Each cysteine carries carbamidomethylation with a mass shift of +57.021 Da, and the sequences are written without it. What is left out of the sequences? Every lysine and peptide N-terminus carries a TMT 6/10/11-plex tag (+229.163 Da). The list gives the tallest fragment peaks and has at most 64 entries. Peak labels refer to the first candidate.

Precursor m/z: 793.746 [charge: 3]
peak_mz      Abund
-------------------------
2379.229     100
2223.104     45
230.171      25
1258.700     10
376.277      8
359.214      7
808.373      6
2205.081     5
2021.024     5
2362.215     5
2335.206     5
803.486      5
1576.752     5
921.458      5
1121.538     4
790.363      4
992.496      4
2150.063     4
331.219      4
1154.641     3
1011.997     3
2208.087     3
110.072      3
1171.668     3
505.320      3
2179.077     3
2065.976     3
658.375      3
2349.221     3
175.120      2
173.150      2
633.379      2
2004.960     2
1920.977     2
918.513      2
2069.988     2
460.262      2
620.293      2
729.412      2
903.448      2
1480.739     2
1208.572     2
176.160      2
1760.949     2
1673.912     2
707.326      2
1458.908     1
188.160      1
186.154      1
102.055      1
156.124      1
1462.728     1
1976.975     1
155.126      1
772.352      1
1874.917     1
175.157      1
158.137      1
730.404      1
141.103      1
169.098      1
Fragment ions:
102.06 → Imm-E
230.17 → intact tag
331.22 → a(1)
359.21 → b(1)
376.28 → y(1)
460.26 → b(2)
505.32 → y(2)
620.29 → b(3)
633.38 → y(3)
707.33 → b(4)
790.36 → b(5)-H2O
803.49 → y(5)
808.37 → b(5)
903.45 → b(6)-H2O
918.51 → y(6)
921.46 → b(6)
992.50 → b(7)
1121.54 → b(8)
1154.64 → y(8)-NH3
1171.67 → y(8)
1208.57 → b(9)
1258.70 → y(9)
1576.75 → b(12)
1874.92 → b(15)
2021.02 → y(16)
2379.23 → precursor
Candidate: ETCSTLAESPRN[+0.9840]GLQEK (confidence 99%)
Modified residues: deamidation on N12; Chemical formula: C93[13C]8H169N25[15N]2O36S; Monoisotopic mass: 2378.2153 Da; Explained intensity: 64%; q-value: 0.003; From protein: Enhancer of mRNA-decapping protein 4 (EDC4, Q6P2E9); Protein positions: 836-852; Neutral mass: 2378.216 Da; Stretches of unproven order: P10-R11, G13-L14

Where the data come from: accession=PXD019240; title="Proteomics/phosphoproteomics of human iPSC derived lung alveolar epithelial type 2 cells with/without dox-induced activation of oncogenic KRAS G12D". Material from Homo sapiens was analysed. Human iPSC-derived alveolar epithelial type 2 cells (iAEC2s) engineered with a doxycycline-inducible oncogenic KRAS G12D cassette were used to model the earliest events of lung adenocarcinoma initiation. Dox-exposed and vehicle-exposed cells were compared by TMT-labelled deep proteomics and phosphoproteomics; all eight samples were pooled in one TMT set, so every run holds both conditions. Recorded for this sample: strain: iPSC line with NKX2-1 GFP and SFTPC tdTomato reporters; material: iPSC-derived alveolar epithelial type 2 cells; genotype: doxycycline-inducible KRAS G12D in AAVS1; extract: whole proteome; tmt mix: doxycycline vs vehicle. The protein sample was treated with trypsin for digestion. Note that the instrument was Q Exactive HF-X. These are deconvoluted peaks, so an ion of higher charge, the precursor included, can appear at its 1+ m/z.